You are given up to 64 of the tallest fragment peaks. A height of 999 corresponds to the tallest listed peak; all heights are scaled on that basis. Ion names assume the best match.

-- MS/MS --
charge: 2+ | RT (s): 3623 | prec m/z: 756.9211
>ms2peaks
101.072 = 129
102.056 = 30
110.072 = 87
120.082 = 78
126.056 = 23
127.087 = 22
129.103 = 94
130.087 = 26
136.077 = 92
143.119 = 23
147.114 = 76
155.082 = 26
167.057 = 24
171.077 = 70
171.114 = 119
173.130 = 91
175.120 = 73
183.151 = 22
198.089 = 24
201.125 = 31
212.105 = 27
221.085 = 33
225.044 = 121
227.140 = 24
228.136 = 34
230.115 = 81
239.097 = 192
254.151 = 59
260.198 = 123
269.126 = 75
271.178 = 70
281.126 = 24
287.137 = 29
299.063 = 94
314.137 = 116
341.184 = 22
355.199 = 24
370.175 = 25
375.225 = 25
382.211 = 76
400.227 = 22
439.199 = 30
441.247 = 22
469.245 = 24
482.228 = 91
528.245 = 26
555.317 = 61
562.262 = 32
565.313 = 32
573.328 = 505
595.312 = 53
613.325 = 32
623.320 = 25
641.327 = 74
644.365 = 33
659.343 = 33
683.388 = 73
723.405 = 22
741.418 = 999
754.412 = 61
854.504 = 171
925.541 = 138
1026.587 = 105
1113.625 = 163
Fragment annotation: 101.072 is imm Q, 129.103 is y1-18, 130.087 is y1-17, 143.119 is a2, 147.114 is y1, 171.114 is b2, 212.105 is internal TQ-18, 230.115 is internal TQ, 254.151 is b3-18, 260.198 is y2, 269.126 is internal GTQ-18, 287.137 is internal GTQ, 314.137 is internal PTD, 375.225 is y3, 382.211 is b4-18, 469.245 is b5-18, 482.228 is internal PAPTD, 555.317 is y5-18, 573.328 is y5, 595.312 is internal PAPTDL, 641.327 is b7-18, 644.365 is y6, 659.343 is b7, 723.405 is y7-18, 741.418 is y7, 754.412 is b8-18, 854.504 is y8, 925.541 is y9, 1026.587 is y10, 1113.625 is y11
ID: IGTQSTAIPAPTDLK
P(correct): 0.99
Not ruled out: none
Elemental formula: C66H113N17O23
Mass error: +5.4 ppm
Bonds covered: 11 of 14
Source protein: Fibronectin (FN1, P02751)
Order not fixed by the main ion series: I1-G2, T3-Q4, P11-T12

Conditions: Sample from Homo sapiens. Fragment ions were generated by HCD.